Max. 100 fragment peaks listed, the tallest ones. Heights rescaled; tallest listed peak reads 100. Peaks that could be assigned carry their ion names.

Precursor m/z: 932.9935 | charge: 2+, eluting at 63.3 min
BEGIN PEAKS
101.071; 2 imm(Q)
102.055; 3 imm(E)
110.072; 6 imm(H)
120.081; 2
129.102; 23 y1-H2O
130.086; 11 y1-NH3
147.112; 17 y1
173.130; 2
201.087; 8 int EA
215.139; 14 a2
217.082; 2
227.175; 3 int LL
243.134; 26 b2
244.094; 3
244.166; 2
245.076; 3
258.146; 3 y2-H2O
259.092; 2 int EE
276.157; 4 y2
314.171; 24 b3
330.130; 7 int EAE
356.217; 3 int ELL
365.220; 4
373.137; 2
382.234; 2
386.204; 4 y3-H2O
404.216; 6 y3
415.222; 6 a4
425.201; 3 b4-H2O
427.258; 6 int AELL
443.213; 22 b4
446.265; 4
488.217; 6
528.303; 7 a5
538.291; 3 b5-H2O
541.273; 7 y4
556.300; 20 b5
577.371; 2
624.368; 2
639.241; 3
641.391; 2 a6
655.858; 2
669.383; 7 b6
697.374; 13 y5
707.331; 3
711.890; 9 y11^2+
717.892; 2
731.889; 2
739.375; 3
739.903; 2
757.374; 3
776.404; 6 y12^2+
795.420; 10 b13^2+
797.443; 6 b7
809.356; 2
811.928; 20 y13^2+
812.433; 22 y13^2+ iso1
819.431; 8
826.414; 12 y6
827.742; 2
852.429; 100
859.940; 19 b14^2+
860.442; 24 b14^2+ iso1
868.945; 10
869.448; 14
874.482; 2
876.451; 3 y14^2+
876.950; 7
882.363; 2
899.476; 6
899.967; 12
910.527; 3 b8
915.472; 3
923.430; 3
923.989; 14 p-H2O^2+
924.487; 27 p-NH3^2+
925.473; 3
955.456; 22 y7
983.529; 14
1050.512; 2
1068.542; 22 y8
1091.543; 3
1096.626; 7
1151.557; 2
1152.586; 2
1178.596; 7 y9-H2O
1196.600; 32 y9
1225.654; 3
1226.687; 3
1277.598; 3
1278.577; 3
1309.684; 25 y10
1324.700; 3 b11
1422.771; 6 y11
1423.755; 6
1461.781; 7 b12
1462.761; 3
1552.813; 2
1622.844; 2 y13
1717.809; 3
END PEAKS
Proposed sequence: LEAELLQIEERHQEK
Reliability: near certain
PTMs: none | Precursor error: +1.8 ppm | Matched intensity: 66% | From protein: SWI/SNF-related matrix-associated actin-dependent regulator of chromatin subfamily E member 1 (SMARCE1, Q969G3) | Species: Homo sapiens | Precursor neutral mass: 1863.972 Da | Residues whose order the peaks leave open: none

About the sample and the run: Sample source (organism): Homo sapiens. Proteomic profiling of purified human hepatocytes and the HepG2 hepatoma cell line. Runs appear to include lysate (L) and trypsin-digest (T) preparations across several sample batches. Sample details: method: Q Exactive, LC-MS/MS. For digestion, trypsin was used. Tandem mass spectra were obtained by HCD.